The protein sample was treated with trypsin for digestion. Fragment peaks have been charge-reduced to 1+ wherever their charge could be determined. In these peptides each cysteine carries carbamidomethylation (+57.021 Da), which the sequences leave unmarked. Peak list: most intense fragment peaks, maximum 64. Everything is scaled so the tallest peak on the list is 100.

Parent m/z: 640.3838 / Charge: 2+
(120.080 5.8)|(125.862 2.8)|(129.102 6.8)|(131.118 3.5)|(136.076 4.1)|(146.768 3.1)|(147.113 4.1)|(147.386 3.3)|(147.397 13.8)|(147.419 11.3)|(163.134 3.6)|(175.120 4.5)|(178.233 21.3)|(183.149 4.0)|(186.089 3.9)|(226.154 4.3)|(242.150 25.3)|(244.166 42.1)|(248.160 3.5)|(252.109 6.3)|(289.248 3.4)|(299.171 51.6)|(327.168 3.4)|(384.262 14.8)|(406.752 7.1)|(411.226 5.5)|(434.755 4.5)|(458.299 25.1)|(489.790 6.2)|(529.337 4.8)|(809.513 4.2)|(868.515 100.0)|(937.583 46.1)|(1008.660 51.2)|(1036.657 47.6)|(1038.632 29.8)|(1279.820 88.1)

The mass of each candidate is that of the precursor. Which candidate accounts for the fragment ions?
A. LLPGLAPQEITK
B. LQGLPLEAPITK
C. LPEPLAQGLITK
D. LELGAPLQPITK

Candidate B: LQGLPLEAPITK.

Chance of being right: 99%
What each peak is:
mz,ion
147.113,y1
248.160,y2
458.299,y4
529.337,y5
868.515,y8
434.755,y8 2+
1038.632,y10
242.150,b2
299.171,b3
129.102,y1-H2O
411.226,int PLEA